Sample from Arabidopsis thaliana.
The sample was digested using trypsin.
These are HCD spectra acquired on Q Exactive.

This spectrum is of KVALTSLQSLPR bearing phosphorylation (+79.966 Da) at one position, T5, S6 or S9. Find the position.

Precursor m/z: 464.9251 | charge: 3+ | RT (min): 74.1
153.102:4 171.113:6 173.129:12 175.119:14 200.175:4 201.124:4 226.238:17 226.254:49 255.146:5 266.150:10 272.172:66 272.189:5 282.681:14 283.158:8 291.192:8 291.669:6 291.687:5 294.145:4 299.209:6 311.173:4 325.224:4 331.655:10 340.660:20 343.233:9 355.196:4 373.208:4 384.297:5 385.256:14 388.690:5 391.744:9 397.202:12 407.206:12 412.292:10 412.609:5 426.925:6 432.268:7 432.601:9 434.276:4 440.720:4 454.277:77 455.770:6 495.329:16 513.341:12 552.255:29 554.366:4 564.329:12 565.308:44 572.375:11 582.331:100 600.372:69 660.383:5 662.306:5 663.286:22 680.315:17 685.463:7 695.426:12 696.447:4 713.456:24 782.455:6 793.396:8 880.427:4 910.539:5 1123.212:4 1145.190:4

y4 at 552.255, b6 at 600.372 and b7 at 713.456: consistent with S9, not with S6. The ion evidence from y4 at 552.255, b6 at 600.372 and b7 at 713.456 matches a modified S9 and not a modification on T5. The modification lies on S9, hence KVALTSLQS[+79.9663]LPR.

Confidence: firm
Labelled peaks: 171.113 (int VA); 173.129 (int SL-CO); 175.119 (y1); 200.175 (a2); 201.124 (int SL); 255.146 (y2-NH3); 272.172 (y2); 291.669 (y5-H3PO4++); 291.687 (b6-H2O++); 299.209 (b3); 331.655 (y5-H2O++); 340.660 (y5++); 373.208 (int ALTS); 384.297 (a4); 385.256 (y3); 388.690 (y6-NH3++); 397.202 (y6++); 412.292 (b4); 432.268 (prec-H3PO4+++); 432.601 (prec-H3PO4+++ 13C); 440.720 (y7++); 454.277 (y4-H3PO4); 455.770 (b9-H3PO4++); 495.329 (b5-H2O); 513.341 (b5); 552.255 (y4); 572.375 (a6); 582.331 (y5-H3PO4); 600.372 (b6); 662.306 (y5-H2O); 663.286 (y5-NH3); 680.315 (y5); 685.463 (a7); 695.426 (y6-H3PO4); 713.456 (b7); 782.455 (y7-H3PO4); 793.396 (y6); 880.427 (y7); 910.539 (b9-H3PO4)